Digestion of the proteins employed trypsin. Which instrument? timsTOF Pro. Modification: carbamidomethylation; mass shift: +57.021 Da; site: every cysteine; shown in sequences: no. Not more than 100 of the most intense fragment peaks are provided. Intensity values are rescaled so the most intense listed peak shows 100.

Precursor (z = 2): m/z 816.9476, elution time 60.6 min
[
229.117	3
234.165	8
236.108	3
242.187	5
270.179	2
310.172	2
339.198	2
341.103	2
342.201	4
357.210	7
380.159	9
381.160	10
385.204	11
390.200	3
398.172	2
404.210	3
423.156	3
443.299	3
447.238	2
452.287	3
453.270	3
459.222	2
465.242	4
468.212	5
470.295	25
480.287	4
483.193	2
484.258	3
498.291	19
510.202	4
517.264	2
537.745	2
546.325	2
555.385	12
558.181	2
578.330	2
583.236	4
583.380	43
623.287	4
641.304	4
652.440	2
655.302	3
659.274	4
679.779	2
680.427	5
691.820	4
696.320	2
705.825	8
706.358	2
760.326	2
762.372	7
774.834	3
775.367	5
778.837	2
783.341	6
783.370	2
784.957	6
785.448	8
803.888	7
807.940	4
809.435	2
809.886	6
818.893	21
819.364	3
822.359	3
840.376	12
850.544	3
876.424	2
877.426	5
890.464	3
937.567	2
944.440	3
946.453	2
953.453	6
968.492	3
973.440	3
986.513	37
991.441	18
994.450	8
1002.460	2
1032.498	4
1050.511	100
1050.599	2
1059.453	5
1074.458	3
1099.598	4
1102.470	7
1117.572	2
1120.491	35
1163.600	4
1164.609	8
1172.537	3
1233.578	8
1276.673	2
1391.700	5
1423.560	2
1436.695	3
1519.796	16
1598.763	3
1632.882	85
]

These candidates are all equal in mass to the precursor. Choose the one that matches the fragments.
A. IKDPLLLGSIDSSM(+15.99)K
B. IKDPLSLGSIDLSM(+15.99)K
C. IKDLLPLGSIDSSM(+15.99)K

C, IKDLLPLGSIDSSM(+15.99)K.

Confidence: very high
Peaks accounted for: y4 468.212, y5 583.236, y6 696.320, y8 840.376, y9 953.453, y10 1050.511, y11 1163.600, y12 1276.673, y13 1391.700, y14 1519.796, b2 242.187, b3 357.210, b4 470.295, b5 583.380, b6 680.427, b8 850.544, b9 937.567, y4-CH4SO 404.210, y8-H2O 822.359, y10-CH4SO 986.513, y10-H2O 1032.498, y11-CH4SO 1099.598, b3-H2O 339.198, b4-H2O 452.287, b4-NH3 453.270, a5 555.385, a6 652.440, precursor-H2O(2+) 807.940, precursor 1632.882, DLL internal 342.201